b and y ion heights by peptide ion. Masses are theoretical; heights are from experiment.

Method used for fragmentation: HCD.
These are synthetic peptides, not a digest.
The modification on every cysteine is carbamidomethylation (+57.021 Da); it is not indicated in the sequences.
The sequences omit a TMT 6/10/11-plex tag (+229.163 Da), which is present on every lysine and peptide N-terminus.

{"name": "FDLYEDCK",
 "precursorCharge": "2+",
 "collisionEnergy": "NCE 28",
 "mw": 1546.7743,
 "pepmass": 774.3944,
 "mz_values": [1171.550, 1056.523, 1012.482, 943.439, 897.456, 780.376, 768.413, 651.333, 605.350, 536.306, 492.266, 377.239, 376.276],
 "intensity_values": [5.0, 15.0, 27.0, 10.0, 7.0, 11.0, 9.0, 17.0, 21.0, 100.0, 88.0, 27.0, 13.0],
 "annotation": ["y7", "y6", "b6", "y5", "b5", "y4", "b4", "y3", "b3", "y2", "b2", "b1", "y1"]}

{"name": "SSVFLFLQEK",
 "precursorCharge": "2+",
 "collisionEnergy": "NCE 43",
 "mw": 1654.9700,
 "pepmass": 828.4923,
 "mz_values": [1339.782, 1280.709, 1252.750, 1153.682, 1151.666, 1023.608, 1006.613, 910.524, 893.529, 763.455, 746.461, 650.371, 633.377, 505.318, 503.303, 447.268, 404.234, 376.276, 317.202],
 "intensity_values": [1.0, 1.0, 1.0, 6.0, 3.0, 9.0, 9.0, 32.0, 18.0, 62.0, 24.0, 100.0, 33.0, 38.0, 90.0, 4.0, 94.0, 61.0, 44.0],
 "annotation": ["y9", "b9", "y8", "y7", "b8", "b7", "y6", "b6", "y5", "b5", "y4", "b4", "y3", "y2", "b3", "y5++", "b2", "y1", "b1"]}

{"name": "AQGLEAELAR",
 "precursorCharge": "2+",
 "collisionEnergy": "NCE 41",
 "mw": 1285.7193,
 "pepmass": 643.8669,
 "mz_values": [1041.578, 986.527, 928.494, 858.468, 801.446, 799.451, 728.414, 688.362, 599.371, 559.320, 488.283, 486.287, 429.266, 359.240, 301.207, 246.156, 175.119],
 "intensity_values": [14.0, 21.0, 85.0, 35.0, 7.0, 56.0, 90.0, 13.0, 42.0, 51.0, 3.0, 41.0, 31.0, 48.0, 51.0, 16.0, 100.0],
 "annotation": ["b8", "y9", "b7", "y8", "y7", "b6", "b5", "y6", "b4", "y5", "y4", "b3", "b2", "y3", "b1", "y2", "y1"]}

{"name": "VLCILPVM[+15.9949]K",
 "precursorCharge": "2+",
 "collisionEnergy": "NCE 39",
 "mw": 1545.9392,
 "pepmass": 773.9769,
 "mz_values": [1218.715, 1105.631, 1024.643, 945.600, 925.574, 832.516, 828.521, 719.432, 715.437, 602.353, 523.311, 442.323, 376.276, 329.239],
 "intensity_values": [3.0, 4.5, 10.6, 3.0, 4.5, 10.6, 100.0, 39.4, 86.4, 83.3, 9.1, 47.0, 30.3, 89.4],
 "annotation": ["y8", "y7", "b7", "y6", "b6", "y5", "b5", "y4", "b4", "b3", "y2", "b2", "y1", "b1"]}

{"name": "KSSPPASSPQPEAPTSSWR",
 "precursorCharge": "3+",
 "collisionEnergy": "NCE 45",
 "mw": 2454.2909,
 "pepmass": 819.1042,
 "mz_values": [1597.760, 1255.607, 1200.699, 1158.554, 1113.667, 1030.495, 1026.635, 933.442, 804.400, 761.492, 733.363, 715.339, 674.460, 636.310, 600.853, 587.428, 557.337, 535.262, 513.821, 478.302, 448.230, 429.776, 381.250, 361.198, 337.734, 294.218, 175.119],
 "intensity_values": [2.0, 11.0, 3.0, 3.0, 7.0, 72.0, 9.0, 20.0, 61.0, 51.0, 46.0, 6.0, 38.0, 15.0, 11.0, 61.0, 35.0, 17.0, 55.0, 8.0, 13.0, 18.0, 100.0, 16.0, 27.0, 11.0, 57.0],
 "annotation": ["y15", "y11", "b8", "y10", "b7", "y9", "b6", "y8", "y7", "b3", "y6", "y13++", "b2", "y5", "b8++", "b1", "b7++", "y4", "b6++", "b5++", "y3", "b4++", "b3++", "y2", "b2++", "b1++", "y1"]}

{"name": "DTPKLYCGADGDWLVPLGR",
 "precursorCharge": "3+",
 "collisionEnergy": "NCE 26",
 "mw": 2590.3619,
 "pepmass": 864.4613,
 "mz_values": [1255.643, 1127.584, 1124.093, 1075.553, 1073.569, 1026.019, 1012.557, 969.477, 876.437, 840.509, 818.924, 790.413, 732.900, 697.381, 668.870, 654.430, 588.855, 541.346, 507.323, 450.781, 446.245, 442.277, 345.197, 232.140, 175.119],
 "intensity_values": [4.0, 4.0, 8.0, 39.0, 6.0, 16.0, 25.0, 11.0, 100.0, 48.0, 3.0, 88.0, 14.0, 5.0, 12.0, 5.0, 21.0, 7.0, 14.0, 3.0, 9.0, 49.0, 15.0, 2.0, 5.0],
 "annotation": ["y12", "y10", "y18++", "b15++", "y17++", "b14++", "y9", "b13++", "b12++", "y7", "b11++", "b10++", "b9++", "b8++", "b7++", "y6", "b6++", "y5", "b5++", "b4++", "b2", "y4", "b1", "y2", "y1"]}

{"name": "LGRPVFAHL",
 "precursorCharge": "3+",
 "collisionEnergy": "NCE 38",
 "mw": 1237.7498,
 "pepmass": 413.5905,
 "mz_values": [970.604, 899.566, 752.498, 683.388, 586.335, 556.377, 554.335, 487.266, 485.805, 450.287, 400.276, 376.753, 343.254, 340.198, 327.218, 278.692, 269.161, 132.102],
 "intensity_values": [8.0, 11.0, 3.0, 2.0, 1.0, 5.0, 7.0, 5.0, 79.0, 100.0, 13.0, 36.0, 16.0, 3.0, 5.0, 26.0, 29.0, 17.0],
 "annotation": ["b7", "b6", "b5", "y6", "y5", "b3", "b8++", "y4", "b7++", "b6++", "b2", "b5++", "b1", "y3", "b4++", "b3++", "y2", "y1"]}